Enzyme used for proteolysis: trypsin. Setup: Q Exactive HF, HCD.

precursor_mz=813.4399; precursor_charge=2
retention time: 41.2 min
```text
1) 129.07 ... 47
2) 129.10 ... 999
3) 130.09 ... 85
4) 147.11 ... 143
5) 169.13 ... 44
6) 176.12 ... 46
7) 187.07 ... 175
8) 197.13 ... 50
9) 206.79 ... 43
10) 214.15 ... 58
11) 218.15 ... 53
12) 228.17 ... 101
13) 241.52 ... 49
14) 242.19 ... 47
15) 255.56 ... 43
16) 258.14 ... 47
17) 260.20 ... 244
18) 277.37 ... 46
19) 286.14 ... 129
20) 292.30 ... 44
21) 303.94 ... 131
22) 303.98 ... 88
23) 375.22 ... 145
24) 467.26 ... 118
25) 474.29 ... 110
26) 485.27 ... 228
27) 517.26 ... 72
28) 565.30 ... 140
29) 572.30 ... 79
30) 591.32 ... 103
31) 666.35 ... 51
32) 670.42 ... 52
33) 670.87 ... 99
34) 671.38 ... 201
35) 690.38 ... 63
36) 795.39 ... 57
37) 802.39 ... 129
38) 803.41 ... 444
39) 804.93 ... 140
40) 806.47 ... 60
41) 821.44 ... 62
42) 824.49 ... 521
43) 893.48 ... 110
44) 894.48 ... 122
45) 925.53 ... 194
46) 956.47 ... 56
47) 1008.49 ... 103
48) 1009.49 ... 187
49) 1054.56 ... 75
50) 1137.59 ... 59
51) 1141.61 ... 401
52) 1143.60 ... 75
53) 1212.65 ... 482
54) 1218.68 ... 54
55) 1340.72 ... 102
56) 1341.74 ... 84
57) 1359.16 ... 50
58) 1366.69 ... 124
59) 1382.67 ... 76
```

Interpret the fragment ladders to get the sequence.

The precursor has m/z 813.4399 and charge 2+, which gives a neutral mass of 1624.865 Da.

y series, C-terminal end first, starting from the mass of water plus a proton (19.018):
y1 147.11: +128.09 = K
y2 260.20: +113.09 = L/I
y3 375.22: +115.02 = D
y4 474.29: +99.07 = V
y6 670.42: +196.13 = maybe P + V; order not shown
y8 824.49: +154.07 = maybe G + P; order not shown
y9 925.53: +101.04 = T
y10 1054.56: +129.03 = E
y ion 1212.65: +158.09 = a gap, left open
From the last y ion up to MH+: 413.22 = a gap, left open

For the b series, read from the N-terminus and start from a proton (1.007):
b ion 187.07: +186.06 = maybe W, or A + D, or E + G; order not shown
b ion 286.14: +99.07 = V
b ion 485.27: +199.13 = maybe A + K; order not shown
b ion 572.30: +87.03 = S
b ion 802.39: +230.09 = maybe E + T, or M + V; order not shown
b ion 956.47: +154.08 = maybe G + P; order not shown
b ion 1366.69: +410.22 = a gap, left open
Remainder from the last b ion to MH+ minus water: 241.17 = maybe K + L/I; order not shown

From b 286.14, y 1212.65 and the neutral mass: 128.09 = K
From b 485.27, y 1212.65 and the neutral mass: 71.04 = A

Sequence with mass gaps: [gap 186.06]VKASET[gap 154.08][gap 196.13]VDLK. Leu and Ile weigh the same, so both are written L.

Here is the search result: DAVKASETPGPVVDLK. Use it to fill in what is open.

The gap of 186.06 is DA, calculated 186.064.
The gap of 154.08 is PG, calculated 154.074.
The gap of 196.13 is PV, calculated 196.121.
Peptide mass: 1624.867 Da (calculated).

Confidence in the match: 99%
Peaks accounted for:
129.10 → y1-H2O
130.09 → y1-NH3
147.11 → y1
169.13 → PV-CO internal
187.07 → b2
197.13 → PV internal
228.17 → VK internal
242.19 → y2-H2O
258.14 → a3
260.20 → y2
286.14 → b3
375.22 → y3
467.26 → b5-H2O
474.29 → y4
485.27 → b5
565.30 → PGPVVD internal
572.30 → b6
670.42 → y6
670.87 → y13++
802.39 → b8
804.93 → prec-NH3++
806.47 → y8-H2O
824.49 → y8
925.53 → y9
956.47 → b10
1054.56 → y10
1141.61 → y11
1212.65 → y12
1366.69 → b14